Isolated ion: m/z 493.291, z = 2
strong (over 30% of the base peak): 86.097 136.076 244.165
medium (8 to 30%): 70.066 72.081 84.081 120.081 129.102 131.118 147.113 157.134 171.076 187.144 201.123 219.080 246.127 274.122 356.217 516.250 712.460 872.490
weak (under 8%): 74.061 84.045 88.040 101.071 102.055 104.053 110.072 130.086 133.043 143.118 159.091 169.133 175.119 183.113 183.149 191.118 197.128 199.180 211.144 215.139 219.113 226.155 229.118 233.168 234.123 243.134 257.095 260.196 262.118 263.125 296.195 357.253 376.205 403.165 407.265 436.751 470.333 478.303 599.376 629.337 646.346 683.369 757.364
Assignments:
mz,ion
147.113,y(1) +K
244.165,y(2) +P
357.253,y(3) +L
470.333,y(4) +L
599.376,y(5) +E
712.460,y(6) +L
872.490,y(7) +C(cam)
436.751,y(7)(2+)
274.122,b(2) +LC(cam)
516.250,b(4) +LE
629.337,b(5) +L
129.102,y(1)-18
130.086,y(1)-17
226.155,y(2)-18
246.127,a(2)
183.149,int. LP-28
211.144,int. LP
215.139,int. LE-28
243.134,int. LE
356.217,int. LEL
403.165,int. C(cam)LE
70.066,Imm-P
84.045,Imm-E-18
84.081,Imm-K-17
86.097,Imm-L/I
102.055,Imm-E
133.043,Imm-C(cam)
Peptide: LC(cam)LELLPK
Confidence: high
Other candidates: none
Calculated monoisotopic mass: 984.5678 Da | Share of listed intensity explained: 59% | Measured neutral mass: 984.567 Da | Order not fixed by the main ion series: none

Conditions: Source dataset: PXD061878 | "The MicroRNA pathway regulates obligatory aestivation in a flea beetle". Taxonomy: Psylliodes chrysocephalus. Sample details: material: whole body, adult females (pool of 4). Protein digestion was performed with trypsin. The instrument was Q Exactive, and the fragmentation method was HCD.